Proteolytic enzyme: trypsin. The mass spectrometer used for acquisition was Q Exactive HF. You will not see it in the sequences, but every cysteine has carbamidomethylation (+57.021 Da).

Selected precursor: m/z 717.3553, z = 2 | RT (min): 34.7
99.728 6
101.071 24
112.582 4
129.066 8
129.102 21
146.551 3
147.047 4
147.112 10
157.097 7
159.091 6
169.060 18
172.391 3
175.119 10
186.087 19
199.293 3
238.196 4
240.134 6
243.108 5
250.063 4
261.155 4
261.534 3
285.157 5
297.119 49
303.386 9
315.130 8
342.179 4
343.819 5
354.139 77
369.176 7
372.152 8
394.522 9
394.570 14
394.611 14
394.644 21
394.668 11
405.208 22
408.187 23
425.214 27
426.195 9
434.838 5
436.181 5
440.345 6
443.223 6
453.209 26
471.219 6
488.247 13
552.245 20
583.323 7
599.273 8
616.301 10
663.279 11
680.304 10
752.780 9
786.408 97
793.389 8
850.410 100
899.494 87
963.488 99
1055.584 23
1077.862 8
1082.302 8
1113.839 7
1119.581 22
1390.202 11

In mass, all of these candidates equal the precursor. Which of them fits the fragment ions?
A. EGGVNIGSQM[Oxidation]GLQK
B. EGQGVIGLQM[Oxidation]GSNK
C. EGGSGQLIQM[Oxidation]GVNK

B, that is, EGQGVIGLQM[Oxidation]GSNK.

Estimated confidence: firm
Identified fragments:
101.071: imm(Q)
129.102: y1-18
147.112: y1
157.097: internal GV
169.060: b2-18
186.087: internal GQ
243.108: internal GQG
261.155: y2
285.157: internal QGV
297.119: b3-18
315.130: b3
342.179: internal GQGV
354.139: b4-18
372.152: b4
405.208: y4
443.223: a5
453.209: b5-18
471.219: b5
488.247: y5-64
552.245: y5
616.301: y6-64
663.279: y6-17
680.304: y6
786.408: y8-64
793.389: y7
850.410: y8
899.494: y9-64
963.488: y9
1055.584: y11-64
1119.581: y11